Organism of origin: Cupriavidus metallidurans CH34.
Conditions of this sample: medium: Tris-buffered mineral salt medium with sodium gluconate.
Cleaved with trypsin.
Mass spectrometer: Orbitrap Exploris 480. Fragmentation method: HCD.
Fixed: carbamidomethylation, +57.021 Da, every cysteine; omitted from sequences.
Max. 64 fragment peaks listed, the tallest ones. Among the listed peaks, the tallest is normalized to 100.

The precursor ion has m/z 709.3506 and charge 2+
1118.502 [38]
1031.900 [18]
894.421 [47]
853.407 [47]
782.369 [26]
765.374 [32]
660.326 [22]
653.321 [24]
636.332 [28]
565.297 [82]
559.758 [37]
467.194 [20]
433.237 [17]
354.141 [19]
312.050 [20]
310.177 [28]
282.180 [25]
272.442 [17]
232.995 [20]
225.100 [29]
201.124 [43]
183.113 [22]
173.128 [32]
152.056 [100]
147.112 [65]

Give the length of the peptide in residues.
Residue count: 13.

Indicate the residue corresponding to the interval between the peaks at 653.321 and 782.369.
Spacing 129.048 -> glutamate (E), residue mass 129.043.

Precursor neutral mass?
1416.687 Da, which is the difference m/z − 1.00728 multiplied by 2.

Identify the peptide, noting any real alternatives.
VTVSHEEAPGTYK - confident, 99%

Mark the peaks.
147.11: y1, 173.13: a2, 183.11: b2-H2O, 201.12: b2, 225.10: internal SH, 282.18: b3-H2O, 310.18: y2, 354.14: internal SHE, 559.76: y10^2, 565.30: y5, 636.33: y6, 653.32: b6, 765.37: y7, 782.37: b7, 853.41: b8, 894.42: y8, 1118.50: y10